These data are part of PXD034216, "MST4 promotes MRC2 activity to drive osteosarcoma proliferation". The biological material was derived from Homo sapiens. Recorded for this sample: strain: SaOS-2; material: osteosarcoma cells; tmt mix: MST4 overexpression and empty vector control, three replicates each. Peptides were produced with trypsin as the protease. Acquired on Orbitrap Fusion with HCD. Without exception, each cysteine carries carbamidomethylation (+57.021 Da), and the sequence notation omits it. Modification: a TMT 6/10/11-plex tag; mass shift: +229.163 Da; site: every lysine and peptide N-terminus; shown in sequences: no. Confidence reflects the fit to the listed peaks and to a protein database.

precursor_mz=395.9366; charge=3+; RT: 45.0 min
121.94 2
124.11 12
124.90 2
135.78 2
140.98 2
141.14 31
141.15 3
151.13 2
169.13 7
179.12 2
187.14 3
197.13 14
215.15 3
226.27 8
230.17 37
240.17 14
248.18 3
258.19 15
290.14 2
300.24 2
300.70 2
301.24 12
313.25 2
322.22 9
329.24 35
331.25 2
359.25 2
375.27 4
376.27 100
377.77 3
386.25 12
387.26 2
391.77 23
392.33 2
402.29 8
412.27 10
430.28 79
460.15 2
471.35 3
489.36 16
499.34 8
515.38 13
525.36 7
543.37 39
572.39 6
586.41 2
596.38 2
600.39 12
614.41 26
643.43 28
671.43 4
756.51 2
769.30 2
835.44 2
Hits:
1) VTLAT[Dehydrated]LK: 0.85
2) VTLPGLK: 0.05
Another sequence also explains some of the peaks.
Formula: C50[13C]8H102N10[15N]2O13 | Calculated mass: 1184.7898 Da | Explained intensity: 71% | Species: Homo sapiens | Observed mass: 1184.788 Da
Ions assigned for the leading candidate: 376.27: y(1) | 489.36: y(2) | 572.39: y(3) | 643.43: y(4) | 322.22: y(4)(2+) | 329.24: b(1) | 430.28: b(2) | 543.37: b(3) | 614.41: b(4) | 359.25: y(1)-NH3 | 471.35: y(2)-H2O | 412.27: b(2)-H2O | 525.36: b(3)-H2O | 301.24: a(1) | 402.29: a(2) | 515.38: a(3) | 586.41: a(4) | 169.13: internal T[Dehydrated]L-CO | 179.12: internal T[Dehydrated]L-H2O | 197.13: internal T[Dehydrated]L | 230.17: whole tag